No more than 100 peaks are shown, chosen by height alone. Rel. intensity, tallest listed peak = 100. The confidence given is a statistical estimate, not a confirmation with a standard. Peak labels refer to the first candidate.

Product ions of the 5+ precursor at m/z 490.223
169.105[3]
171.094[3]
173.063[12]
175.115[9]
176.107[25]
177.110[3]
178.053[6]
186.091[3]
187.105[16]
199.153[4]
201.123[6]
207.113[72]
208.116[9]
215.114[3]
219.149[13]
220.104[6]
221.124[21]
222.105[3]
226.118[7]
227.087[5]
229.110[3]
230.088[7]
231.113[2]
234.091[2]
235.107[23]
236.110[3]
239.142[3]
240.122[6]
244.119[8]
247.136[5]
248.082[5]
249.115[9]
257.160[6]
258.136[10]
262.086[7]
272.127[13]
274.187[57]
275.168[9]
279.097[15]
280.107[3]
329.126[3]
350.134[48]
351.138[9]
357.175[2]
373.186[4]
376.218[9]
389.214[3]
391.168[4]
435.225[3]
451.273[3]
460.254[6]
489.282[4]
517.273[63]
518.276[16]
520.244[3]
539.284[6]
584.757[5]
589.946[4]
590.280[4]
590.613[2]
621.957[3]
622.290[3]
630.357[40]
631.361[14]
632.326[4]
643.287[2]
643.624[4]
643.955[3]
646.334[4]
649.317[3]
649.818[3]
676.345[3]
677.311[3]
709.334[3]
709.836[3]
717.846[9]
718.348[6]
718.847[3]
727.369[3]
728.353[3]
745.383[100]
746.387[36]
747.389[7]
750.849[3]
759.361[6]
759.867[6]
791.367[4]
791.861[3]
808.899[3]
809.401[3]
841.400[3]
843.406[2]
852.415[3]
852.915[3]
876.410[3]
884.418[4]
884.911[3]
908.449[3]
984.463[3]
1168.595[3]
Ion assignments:
  275.168 y(2)+ +QK
  376.218 y(3)+ +T
  539.284 y(4)+ +Y
  676.345 y(5)+ +H
  226.118 y(5)+++
  984.463 y(7)+ +H(+57.02)N
  1168.595 y(9)+ +AL
  649.317 y(10)++ +E
  717.846 y(11)++ +H
  791.367 y(12)++ +M(+15.99)
  884.418 y(14)++ +SV
  589.946 y(14)+++
  643.287 y(15)+++ +C(+57.02)
  272.127 b(3)+ +GDV
  520.244 b(5)+ +FT
  257.160 y(2)-H2O+
  709.334 y(11)-NH3++
  759.361 y(12)-CH4SO++
  852.415 y(14)-CH4SO++
  590.280 y(14)+++ 13C
  590.613 y(14)+++ 13C2
  643.624 y(15)+++ 13C
  643.955 y(15)+++ 13C2
  649.818 y(10)++ 13C
  709.836 y(11)-NH3++ 13C
  718.348 y(11)++ 13C
  718.847 y(11)++ 13C2
  759.867 y(12)-CH4SO++ 13C
  852.915 y(14)-CH4SO++ 13C
Plausible peptides: {"GDVFTC(+57.02)SVM(+15.99)HEALH(+57.02)NHYTQK": "40%", "none of these": "60%"}

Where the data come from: Taxon: Mus musculus. Experimental condition: extract: anti-Kv1.2 immunoprecipitate (CHAPS-solubilised). Cleaved with trypsin. Instrument used: Q Exactive.